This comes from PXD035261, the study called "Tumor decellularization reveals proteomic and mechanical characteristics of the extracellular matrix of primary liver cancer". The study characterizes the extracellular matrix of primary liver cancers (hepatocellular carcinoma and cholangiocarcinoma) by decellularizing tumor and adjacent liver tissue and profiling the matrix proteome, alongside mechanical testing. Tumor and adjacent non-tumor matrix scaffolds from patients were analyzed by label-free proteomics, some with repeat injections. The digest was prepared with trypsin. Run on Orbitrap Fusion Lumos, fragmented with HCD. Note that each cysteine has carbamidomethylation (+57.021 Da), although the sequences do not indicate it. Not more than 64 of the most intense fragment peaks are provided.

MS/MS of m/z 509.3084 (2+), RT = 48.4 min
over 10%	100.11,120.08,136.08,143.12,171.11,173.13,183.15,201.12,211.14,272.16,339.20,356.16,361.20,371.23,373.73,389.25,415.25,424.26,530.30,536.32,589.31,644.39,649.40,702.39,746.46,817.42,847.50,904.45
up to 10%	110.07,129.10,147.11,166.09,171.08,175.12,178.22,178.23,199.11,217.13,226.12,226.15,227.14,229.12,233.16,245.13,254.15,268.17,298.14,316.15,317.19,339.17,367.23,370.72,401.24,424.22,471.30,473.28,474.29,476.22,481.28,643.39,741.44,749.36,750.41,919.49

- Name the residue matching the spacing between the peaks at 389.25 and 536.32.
  The spacing comes out at 147.07. That corresponds to phenylalanine (F), residue mass 147.07.

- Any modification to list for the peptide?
  No, nothing to report.

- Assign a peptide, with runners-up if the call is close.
  GITPLFLTR (confidence 99%)

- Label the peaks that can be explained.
  immonium F = 120.08, a2 = 143.12, b2 = 171.11, y1 = 175.12, int. PL-CO = 183.15, int. TP = 199.11, int. PL = 211.14, b3-H2O = 254.15, b3 = 272.16, y6^2 = 373.73, y3 = 389.25, y7-H2O^2 = 415.25, y7^2 = 424.26, int. PLFL = 471.30, y4 = 536.32, y5 = 649.40, y6 = 746.46, y7 = 847.50

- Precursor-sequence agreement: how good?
  Calculated m/z 509.3082 implies an error of +0.4 ppm.

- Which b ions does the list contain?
  b2 and b3.